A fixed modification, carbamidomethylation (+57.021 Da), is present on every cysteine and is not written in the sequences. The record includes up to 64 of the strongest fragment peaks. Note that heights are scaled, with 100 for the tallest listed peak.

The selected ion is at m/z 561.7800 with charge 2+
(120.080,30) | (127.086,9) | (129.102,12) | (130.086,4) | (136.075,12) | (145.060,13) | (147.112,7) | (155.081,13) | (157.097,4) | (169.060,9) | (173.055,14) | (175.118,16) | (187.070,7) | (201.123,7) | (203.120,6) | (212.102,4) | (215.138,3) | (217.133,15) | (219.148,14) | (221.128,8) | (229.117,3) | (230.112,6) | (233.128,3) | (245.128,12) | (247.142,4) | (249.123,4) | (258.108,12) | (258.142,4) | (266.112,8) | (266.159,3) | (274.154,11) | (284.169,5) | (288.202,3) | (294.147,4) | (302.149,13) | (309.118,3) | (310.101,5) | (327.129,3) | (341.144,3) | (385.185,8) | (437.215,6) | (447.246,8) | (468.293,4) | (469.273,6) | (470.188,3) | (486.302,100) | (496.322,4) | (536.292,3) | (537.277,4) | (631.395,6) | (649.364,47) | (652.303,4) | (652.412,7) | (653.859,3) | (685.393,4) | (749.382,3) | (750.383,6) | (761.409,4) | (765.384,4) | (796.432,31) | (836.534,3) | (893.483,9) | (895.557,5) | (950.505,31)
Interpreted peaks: y1 (175.118); y2 (288.202); y4 (486.302); y5 (649.364); y6 (796.432); y7 (893.483); y7^2+ (447.246); y8 (950.505); b1 (173.055); b3 (327.129); y4-H2O (468.293); y4-NH3 (469.273); b3-H2O (309.118); a1 (145.060); GP-CO internal (127.086); GP internal (155.081); TL internal (215.138); PF-CO internal (217.133); PF internal (245.128); GPF internal (302.149); immonium F (120.080); immonium Y (136.075)
Possible sequences:
1. [+43.0058]-EGPFYPTLR - very high
Modified residues: carbamylation on the N-terminus
Mass error: -4.5 ppm
Share of listed intensity explained: 63%
Bonds covered: 7 of 8
From protein: Malignant T-cell-amplified sequence 1 (MCTS1, Q9ULC4)
Protein positions: 75-83
Observed mass: 1121.545 Da
Order not fixed by the main ion series: P6-T7

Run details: Sample from Homo sapiens. The peptides result from digestion with trypsin. The technique used to fragment the peptides was HCD.